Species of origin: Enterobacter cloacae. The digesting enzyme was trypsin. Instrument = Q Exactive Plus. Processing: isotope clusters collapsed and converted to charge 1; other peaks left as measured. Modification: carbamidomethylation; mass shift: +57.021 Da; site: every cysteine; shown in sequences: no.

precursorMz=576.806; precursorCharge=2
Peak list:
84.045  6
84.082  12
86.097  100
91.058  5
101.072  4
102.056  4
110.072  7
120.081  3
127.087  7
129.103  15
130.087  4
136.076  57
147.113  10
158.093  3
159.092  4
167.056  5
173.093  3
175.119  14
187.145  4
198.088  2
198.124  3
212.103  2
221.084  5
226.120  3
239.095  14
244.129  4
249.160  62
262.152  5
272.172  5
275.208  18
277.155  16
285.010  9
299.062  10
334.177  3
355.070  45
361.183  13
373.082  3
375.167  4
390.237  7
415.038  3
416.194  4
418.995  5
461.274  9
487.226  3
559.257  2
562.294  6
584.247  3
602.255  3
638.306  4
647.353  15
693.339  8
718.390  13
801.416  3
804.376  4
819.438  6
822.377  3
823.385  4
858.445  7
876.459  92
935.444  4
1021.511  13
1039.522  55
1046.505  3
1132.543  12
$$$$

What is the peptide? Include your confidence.
IYGTAWADKK (near certain)

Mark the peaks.
84.082 immonium K-NH3, 86.097 immonium L/I, 129.103 y1-H2O, 130.087 y1-NH3, 136.076 immonium Y, 147.113 y1, 159.092 immonium W, 173.093 TA internal, 244.129 DK internal, 249.160 a2, 275.208 y2, 277.155 b2, 334.177 b3, 390.237 y3, 416.194 GTAW internal, 461.274 y4, 647.353 y5, 718.390 y6, 819.438 y7, 858.445 y8-H2O, 876.459 y8, 1021.511 y9-H2O, 1039.522 y9

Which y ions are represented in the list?
y1, y2, y3, y4, y5, y6, y7, y8 and y9.

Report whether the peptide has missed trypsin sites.
The enzyme failed to cut after K9, giving a count of 1.